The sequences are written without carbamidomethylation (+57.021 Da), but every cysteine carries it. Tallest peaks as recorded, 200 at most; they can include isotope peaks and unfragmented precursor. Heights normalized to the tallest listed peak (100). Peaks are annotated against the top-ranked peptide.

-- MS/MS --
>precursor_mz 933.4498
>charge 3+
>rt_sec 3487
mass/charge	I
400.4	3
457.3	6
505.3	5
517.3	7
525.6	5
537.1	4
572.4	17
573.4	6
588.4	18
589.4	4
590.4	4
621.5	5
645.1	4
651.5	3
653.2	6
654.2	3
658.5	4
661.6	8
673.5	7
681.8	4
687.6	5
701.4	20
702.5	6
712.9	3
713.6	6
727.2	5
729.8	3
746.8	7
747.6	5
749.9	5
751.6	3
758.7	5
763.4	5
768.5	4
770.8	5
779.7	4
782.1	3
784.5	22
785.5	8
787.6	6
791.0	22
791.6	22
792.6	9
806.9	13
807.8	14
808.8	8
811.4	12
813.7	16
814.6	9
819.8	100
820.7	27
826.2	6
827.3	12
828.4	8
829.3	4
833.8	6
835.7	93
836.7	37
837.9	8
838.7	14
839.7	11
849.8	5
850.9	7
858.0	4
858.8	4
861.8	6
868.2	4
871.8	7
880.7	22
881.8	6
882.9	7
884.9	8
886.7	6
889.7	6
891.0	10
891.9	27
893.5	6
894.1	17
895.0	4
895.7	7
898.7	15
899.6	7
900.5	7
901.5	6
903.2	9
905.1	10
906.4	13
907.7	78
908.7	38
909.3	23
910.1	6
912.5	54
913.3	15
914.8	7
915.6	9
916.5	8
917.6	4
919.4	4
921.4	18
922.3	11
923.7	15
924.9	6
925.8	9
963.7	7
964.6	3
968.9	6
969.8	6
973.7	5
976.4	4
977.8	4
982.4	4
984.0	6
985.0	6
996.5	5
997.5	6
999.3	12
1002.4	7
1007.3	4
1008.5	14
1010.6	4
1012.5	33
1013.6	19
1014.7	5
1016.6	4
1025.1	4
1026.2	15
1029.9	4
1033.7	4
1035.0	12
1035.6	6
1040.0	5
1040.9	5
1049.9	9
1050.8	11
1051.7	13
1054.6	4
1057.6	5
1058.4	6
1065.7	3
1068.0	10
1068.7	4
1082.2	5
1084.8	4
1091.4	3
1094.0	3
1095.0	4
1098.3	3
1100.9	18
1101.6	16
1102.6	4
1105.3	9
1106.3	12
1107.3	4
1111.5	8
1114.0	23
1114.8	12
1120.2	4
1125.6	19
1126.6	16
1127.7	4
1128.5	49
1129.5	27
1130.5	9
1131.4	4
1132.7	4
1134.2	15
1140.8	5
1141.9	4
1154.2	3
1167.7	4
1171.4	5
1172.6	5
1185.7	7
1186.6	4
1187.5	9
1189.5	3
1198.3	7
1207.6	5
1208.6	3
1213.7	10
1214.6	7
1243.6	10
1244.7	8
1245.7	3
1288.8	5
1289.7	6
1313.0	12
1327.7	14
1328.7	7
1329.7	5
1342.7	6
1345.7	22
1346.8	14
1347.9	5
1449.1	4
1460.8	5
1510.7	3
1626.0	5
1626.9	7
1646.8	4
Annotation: 835.7 = y(16)++; 1012.5 = y(9); 1114.0 = y(21)++; 1345.7 = y(12); 784.5 = b(6); 701.4 = y(6); 1125.6 = y(10); 1013.6 = y(9) M+1; 588.4 = y(5); 572.4 = b(4); 894.1 = b(16)++; 1126.6 = y(10) M+1; 1346.8 = y(12) M+1; 1327.7 = y(12)-H2O; 806.9 = y(15)++; 1106.3 = b(20)++; 785.5 = b(6) M+1; 1111.5 = b(9)-H2O; 517.3 = y(4); 702.5 = y(6) M+1; 573.4 = b(4) M+1; 1288.8 = y(11); 996.5 = b(8)-H2O; 589.4 = y(5) M+1; 1510.7 = b(14)
Interpretation: NWRDPDQ[+0.9840]TDGPGLGYLSSHIANVER
Confidence: 55%
Runners-up: NWRDPDQTDGPGLGYLSSHIANVER picked at isotope +1 (prob. 30%)
Precursor neutral mass: 2797.328 Da

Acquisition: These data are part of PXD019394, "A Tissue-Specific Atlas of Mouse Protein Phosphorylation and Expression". Sample: Mus musculus. Conditions of this sample: run type: fraction series; material: brain; extract: whole proteome, in-gel tryptic digest; fraction: 6. The digestion used trypsin. The mass spectrometer used was LTQ Orbitrap, with CID as the fragmentation method. Fragment masses are of low resolution, good to about 0.5 m/z.